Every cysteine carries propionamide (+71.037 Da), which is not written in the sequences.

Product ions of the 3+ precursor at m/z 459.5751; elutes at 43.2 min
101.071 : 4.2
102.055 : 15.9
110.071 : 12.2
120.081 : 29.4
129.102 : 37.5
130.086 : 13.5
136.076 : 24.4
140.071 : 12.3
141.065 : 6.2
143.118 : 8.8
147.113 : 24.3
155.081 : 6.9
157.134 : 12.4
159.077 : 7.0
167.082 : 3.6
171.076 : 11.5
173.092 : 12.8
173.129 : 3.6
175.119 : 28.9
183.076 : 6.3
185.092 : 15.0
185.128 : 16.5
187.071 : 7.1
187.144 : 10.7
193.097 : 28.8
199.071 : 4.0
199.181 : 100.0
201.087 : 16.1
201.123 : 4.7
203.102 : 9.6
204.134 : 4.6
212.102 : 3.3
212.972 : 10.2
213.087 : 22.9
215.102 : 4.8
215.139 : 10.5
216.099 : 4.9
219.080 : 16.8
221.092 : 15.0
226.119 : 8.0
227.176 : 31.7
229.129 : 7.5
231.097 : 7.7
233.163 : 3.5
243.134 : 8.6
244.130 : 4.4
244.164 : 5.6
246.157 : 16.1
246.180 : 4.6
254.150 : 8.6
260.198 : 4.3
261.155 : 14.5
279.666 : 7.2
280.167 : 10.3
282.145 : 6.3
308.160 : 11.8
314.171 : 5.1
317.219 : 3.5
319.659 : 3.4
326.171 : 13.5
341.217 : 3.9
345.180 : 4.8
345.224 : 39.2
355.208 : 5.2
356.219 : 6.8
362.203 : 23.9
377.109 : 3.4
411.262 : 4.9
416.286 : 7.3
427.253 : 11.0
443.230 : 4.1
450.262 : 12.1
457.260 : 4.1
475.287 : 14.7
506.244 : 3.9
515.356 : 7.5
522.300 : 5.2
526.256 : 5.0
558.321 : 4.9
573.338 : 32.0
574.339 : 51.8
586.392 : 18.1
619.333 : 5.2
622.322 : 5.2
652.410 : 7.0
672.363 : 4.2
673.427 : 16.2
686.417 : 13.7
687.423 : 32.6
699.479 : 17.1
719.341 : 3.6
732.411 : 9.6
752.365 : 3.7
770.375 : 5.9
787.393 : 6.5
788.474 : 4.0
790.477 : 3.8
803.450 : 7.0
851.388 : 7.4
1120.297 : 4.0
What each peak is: 199.181 is a2; 129.102 is y1-H2O; 227.176 is b2; 147.113 is y1; 362.203 is y3; 102.055 is E immonium; 475.287 is y4; 261.155 is y2; 130.086 is y1-NH3; 173.092 is y3-NH3++; 427.253 is b4; 851.388 is y7; 356.219 is b3; 787.393 is y7-CH4SO; 622.322 is y5; 314.171 is internal IEA; 558.321 is y5-CH4SO; 345.180 is y3-NH3; 244.130 is y2-NH3; 672.363 is y6-CH4SO; 719.341 is y6-NH3
Best hit: LIEAVDNM[+15.9949]LTNK
How sure: 99%
Elemental formula: C58H101N15O21S; Calculated monoisotopic mass: 1375.7017 Da; Intensity explained: 29%; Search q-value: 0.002; Protein match: EH domain containing 4 (EHD4, E1BJV0); Residues: 380-391; Species: Bos taurus; Stretches of unproven order: D6-N7
Further peaks fit a co-eluting peptide: GYLAVAVVK (2+), giving 221.092 is b2; 246.180 is y2; 416.286 is y4; 515.356 is y5; 586.392 is y6; 699.479 is y7

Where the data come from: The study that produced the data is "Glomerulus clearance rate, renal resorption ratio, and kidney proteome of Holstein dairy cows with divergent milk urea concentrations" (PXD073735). This sample is of Bos taurus origin. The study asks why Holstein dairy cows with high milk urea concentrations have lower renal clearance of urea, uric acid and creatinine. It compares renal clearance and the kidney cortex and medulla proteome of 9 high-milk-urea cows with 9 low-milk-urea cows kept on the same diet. Proteolysis: trypsin. These spectra were measured on Q Exactive HF.